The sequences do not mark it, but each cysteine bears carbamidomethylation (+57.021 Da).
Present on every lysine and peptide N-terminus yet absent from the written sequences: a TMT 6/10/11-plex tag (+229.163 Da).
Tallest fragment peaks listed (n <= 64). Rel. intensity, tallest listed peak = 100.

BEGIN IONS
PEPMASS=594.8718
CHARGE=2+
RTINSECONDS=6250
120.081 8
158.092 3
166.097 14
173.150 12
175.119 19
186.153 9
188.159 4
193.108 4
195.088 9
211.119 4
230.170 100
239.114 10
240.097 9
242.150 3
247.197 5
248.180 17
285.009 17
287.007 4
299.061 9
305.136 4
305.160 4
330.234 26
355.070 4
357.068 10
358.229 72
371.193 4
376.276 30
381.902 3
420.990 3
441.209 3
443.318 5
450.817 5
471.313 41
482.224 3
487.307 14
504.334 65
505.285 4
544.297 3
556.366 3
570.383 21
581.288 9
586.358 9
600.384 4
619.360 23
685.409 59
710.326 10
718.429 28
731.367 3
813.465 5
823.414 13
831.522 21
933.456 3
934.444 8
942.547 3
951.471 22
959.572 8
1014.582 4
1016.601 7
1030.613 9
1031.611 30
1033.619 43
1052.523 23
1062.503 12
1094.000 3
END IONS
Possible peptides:
- QLVDAGK, probable
Modified residues: only the fixed ones | Calculated monoisotopic mass: 1187.7280 Da | Precursor error: +0.9 ppm | Explained intensity: 53% | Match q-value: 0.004 | Protein match: Leucine-rich PPR motif-containing protein, mitochondrial (LRPPRC, P42704) | Position in protein: 1260-1266 | Protein's organism: Homo sapiens | Observed mass: 1187.729 Da | Order not shown by the fragments: A5-G6
Fragment matches: 376.28 y1 +K, 504.33 y3 +AG, 619.36 y4 +D, 718.43 y5 +V, 358.23 b1 +Q, 471.31 b2 +L, 570.38 b3 +V, 685.41 b4 +D, 813.47 b6 +AG, 487.31 y3-17, 330.23 a1, 443.32 a2, 586.36 prec-17^2, 230.17 tag ion

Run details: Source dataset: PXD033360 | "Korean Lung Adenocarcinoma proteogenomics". Species sampled: Homo sapiens. Recorded for this sample: material: lung tissue; clinical group: never-smoker lung adenocarcinoma without EGFR or ALK alteration; extract: tryptic peptides, high-pH reversed-phase fraction, global proteome; fraction: 21. The peptides come from proteins digested with trypsin. Instrument = Q Exactive; fragmentation = HCD.